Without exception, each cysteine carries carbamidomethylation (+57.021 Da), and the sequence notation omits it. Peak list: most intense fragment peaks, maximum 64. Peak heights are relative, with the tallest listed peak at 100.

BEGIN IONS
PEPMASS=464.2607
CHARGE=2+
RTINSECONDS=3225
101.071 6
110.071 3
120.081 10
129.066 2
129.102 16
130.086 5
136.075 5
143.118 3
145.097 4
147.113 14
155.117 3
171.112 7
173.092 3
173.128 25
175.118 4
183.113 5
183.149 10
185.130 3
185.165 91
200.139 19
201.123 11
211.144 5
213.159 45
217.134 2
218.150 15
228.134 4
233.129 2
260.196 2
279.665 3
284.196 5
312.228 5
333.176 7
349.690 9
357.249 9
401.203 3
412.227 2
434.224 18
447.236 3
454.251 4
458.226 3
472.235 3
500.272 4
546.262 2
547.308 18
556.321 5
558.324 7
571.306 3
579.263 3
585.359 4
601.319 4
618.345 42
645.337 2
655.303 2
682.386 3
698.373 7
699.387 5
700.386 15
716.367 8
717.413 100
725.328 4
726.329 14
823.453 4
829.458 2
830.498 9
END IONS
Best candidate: NLDVEPIK (highly likely, 90%)
PTMs: none; Formula: C41H70N10O14; Share of listed intensity explained: 13%; Observed mass: 926.507 Da; Residues the ladder does not order: N1-L2, V4-E5
Peak identities: 129.102 = y1-H2O, 130.086 = y1-NH3, 147.113 = y1, 200.139 = a2, 228.134 = b2, 260.196 = y2, 357.249 = y3, 585.359 = y5, 700.386 = y6

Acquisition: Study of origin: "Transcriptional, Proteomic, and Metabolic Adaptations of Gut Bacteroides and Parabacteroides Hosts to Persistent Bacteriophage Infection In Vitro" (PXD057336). Proteins were cut into peptides with trypsin. Measured on Orbitrap Exploris 480 (HCD).